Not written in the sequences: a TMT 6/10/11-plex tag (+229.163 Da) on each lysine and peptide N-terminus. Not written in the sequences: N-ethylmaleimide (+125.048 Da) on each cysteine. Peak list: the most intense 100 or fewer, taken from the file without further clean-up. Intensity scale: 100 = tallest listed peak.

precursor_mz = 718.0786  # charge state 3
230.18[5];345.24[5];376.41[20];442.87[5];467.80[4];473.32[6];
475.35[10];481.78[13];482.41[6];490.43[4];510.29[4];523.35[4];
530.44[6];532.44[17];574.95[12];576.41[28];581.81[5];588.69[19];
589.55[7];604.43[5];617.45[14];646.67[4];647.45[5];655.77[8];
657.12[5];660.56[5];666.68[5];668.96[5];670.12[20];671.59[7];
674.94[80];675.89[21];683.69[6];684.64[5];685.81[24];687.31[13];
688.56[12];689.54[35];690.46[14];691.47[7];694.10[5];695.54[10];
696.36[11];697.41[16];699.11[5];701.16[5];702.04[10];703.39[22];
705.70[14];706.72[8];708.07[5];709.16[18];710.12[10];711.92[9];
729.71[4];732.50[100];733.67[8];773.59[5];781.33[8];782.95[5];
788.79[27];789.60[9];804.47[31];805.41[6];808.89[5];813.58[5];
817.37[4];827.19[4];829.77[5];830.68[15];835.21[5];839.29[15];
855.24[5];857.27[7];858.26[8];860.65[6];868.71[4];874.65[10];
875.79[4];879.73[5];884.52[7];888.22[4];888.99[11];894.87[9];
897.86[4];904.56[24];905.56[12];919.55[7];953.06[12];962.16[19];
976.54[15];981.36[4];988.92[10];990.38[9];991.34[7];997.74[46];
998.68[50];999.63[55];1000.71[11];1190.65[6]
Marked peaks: b9²⁺ 732.50, b8²⁺ 674.94, y4 689.54, y5 804.47, y3 576.41, b10²⁺ 788.79, y12²⁺ 904.56, y1 376.41, b6²⁺ 588.69, b5²⁺ 532.44, y7 976.54, y11²⁺ or b11²⁺ 839.29, b7²⁺ 617.45, y4 isotope 690.46, b4²⁺ 481.78, b12²⁺ 888.99, y2 475.35, y6 919.55, y9 1190.65, b1 345.24, y10²⁺ 660.56
Sequence: DMKETLGDDITVK (confidence 99%)
Modifications: only the fixed ones
Chemical formula: C85[13C]12H165N18[15N]3O30S
Monoisotopic mass: 2151.2066 Da
Precursor error: +3.4 ppm
Intensity explained: 39%
Bond coverage: 11 of 12
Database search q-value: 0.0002
Source protein: Signal peptide peptidase-like 2A (Sppl2a, Q9JJF9)
Residues: 150-162
Species: Mus musculus

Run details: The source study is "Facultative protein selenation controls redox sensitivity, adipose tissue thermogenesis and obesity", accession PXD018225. Sample source (organism): Mus musculus. The sample was digested using trypsin. Acquisition details: instrument LTQ Orbitrap Velos, fragmentation CID. Low-resolution MS/MS; allow 0.5 m/z on fragment masses.